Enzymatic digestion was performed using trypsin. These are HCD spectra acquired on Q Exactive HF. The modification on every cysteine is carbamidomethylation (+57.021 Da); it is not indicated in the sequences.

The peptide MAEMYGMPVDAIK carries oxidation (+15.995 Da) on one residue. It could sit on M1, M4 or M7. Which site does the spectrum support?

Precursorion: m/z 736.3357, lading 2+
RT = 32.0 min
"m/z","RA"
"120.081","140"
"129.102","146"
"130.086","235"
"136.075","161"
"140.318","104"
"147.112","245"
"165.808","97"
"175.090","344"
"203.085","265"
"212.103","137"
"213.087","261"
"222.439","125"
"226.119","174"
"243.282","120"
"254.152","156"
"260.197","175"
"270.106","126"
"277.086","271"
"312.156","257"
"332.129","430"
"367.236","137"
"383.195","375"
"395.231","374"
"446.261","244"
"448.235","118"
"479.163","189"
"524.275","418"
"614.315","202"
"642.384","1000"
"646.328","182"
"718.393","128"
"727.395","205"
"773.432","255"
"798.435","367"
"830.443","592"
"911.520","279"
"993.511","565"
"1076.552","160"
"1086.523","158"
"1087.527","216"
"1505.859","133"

A modification at M4 accounts for b2 at 203.085 and b3 at 332.129, whereas one at M1 does not. y7 at 773.432, y8 at 830.443 and y9 at 993.511 will fit M4 but will not fit M7. The modified site is M4, giving MAEM(ox)YGMPVDAIK.

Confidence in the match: 99%
Marked peaks:
147.112 → y1
260.197 → y2
446.261 → y4
642.384 → y6
773.432 → y7
830.443 → y8
993.511 → y9
203.085 → b2
332.129 → b3
479.163 → b4
129.102 → y1-H2O
130.086 → y1-NH3
1076.552 → y10-CH4SO
175.090 → a2
277.086 → int(EM(ox))
312.156 → int(PVD)
383.195 → int(PVDA)
136.075 → immonium Y